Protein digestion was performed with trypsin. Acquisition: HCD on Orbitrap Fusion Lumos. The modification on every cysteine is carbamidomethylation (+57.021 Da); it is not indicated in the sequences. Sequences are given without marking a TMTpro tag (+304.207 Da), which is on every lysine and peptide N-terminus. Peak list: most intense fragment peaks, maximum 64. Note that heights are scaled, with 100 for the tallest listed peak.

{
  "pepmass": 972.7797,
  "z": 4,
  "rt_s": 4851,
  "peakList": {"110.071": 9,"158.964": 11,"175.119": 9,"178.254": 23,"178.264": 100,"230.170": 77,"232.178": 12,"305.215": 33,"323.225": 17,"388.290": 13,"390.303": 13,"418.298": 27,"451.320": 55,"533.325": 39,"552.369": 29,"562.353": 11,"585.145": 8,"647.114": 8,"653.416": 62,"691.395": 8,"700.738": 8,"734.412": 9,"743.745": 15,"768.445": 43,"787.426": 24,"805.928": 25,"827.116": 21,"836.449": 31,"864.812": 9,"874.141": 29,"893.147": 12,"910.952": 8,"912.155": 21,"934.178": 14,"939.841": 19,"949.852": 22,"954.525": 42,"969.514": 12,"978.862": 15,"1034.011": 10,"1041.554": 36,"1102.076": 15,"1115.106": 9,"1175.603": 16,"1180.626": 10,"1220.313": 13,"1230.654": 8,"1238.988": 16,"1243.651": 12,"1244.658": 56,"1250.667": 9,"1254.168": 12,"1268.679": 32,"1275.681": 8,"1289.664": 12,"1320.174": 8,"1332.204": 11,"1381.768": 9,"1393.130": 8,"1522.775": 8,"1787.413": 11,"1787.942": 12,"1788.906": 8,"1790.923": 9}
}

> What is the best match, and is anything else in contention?
IDASKNEEDEGKMFIGGLSWDTTK
Probability: 99%
Other contenders: n/a

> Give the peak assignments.
y1 451.32; y2 552.37; y3 653.42; y4 768.45; y5 954.53; y6 1041.55; y9 1268.68; y10 1381.77; b1 418.30; b2 533.33; b4 691.40; b5^2+ 562.35; b9^2+ 805.93; b12^2+ 1115.11; b12^3+ 743.75; b13^2+ 1180.63; b13^3+ 787.43; b14^2+ 1254.17; b14^3+ 836.45; b15^3+ 874.14; b16^3+ 893.15; b17^3+ 912.16; b18^3+ 949.85; b19^3+ 978.86; y9-H2O 1250.67; a1 390.30; whole tag 305.22

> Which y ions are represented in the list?
y1, y2, y3, y4, y5, y6, y9 and y10.

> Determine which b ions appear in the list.
b1, b2, b4, b5, b9, b12, b13, b14, b15, b16, b17, b18 and b19.